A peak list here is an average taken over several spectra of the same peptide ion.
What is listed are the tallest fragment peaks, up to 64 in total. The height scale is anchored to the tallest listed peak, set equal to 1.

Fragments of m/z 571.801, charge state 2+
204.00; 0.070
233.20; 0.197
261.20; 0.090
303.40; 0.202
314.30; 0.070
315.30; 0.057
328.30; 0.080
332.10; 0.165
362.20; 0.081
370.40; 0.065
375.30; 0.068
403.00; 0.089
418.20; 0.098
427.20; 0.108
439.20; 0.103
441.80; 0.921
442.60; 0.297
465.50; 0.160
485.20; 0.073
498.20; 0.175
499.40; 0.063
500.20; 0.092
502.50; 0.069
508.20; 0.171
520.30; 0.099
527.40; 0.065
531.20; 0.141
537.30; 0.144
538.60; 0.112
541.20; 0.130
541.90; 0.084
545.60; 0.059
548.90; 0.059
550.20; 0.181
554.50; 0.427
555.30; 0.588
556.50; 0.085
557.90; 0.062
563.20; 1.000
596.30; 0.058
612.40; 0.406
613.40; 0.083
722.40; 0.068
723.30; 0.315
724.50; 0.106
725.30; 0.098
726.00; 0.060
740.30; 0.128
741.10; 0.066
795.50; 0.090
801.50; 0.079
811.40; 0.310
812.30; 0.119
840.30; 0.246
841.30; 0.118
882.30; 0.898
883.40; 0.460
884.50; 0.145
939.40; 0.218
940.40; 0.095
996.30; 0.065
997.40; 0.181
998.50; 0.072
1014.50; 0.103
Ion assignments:
- 204.00: y2+
- 418.20: y4+
- 555.30: y5+
- 612.40: y6+
- 740.30: y7+
- 811.40: y8+
- 882.30: y9+
- 441.80: y9++
- 498.20: y10++
- 261.20: b2+
- 332.10: b3+
- 531.20: b5+
- 840.30: b8+
- 939.40: b9+
- 996.30: b10+
- 722.40: y7-H2O+
- 723.30: y7-NH3+
- 233.20: a2+
- 375.30: a4+
- 563.20: prec-H2O++
- 613.40: y6+ isotope
- 812.30: y8+ isotope
- 841.30: b8+ isotope
- 883.40: y9+ isotope
- 940.40: b9+ isotope
Ranked matches: {"FIAAQGHDVGK": "high"}
PTMs: none; Molecular formula: C51H79N15O15; Theoretical neutral mass: 1141.5880 Da; Matched intensity: 62%; Backbone bonds with an ion: 10 of 10; Protein's organism: Escherichia coli; Residues the ladder does not order: none

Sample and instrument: The sample was sourced from Escherichia coli. Fragmented by CID. The fragment scans are low resolution (about ±0.5 m/z).